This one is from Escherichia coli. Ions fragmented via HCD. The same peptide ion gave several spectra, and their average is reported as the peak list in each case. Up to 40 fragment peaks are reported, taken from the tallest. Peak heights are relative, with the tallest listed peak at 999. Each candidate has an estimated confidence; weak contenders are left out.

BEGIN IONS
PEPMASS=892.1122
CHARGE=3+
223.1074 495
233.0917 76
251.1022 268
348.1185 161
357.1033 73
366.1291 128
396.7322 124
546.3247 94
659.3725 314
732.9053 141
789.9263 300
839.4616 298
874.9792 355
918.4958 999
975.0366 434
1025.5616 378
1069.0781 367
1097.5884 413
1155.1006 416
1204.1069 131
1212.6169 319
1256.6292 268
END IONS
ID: YSDN[+0.9840]GSTLSAVNFPEVSLPLHGGRR
Certainty: very strong, 99%
Mods: deamidation on N4
Calculated monoisotopic mass: 2673.3147 Da
Intensity explained: 95%
Source protein: D-3-phosphoglycerate dehydrogenase (serA, P0A9T0)
Residues: 315-339
Protein's organism: Escherichia coli
Stretches of unproven order: Y1-S2, P14-E15, V16-L18, P19-R25
Explained peaks:
ion	m/z
y7++	396.7322
y10++	546.3247
y12++	659.3725
y13++	732.9053
y14++	789.9263
y15++	839.4616
y16++	874.9792
y17++	918.4958
y18++	975.0366
y19++	1025.5616
y20++	1069.0781
y21++	1097.5884
y22++	1155.1006
y23++	1212.6169
b2	251.1022
b3	366.1291
y23-NH3++	1204.1069
b2-H2O	233.0917
b3-H2O	348.1185
a2	223.1074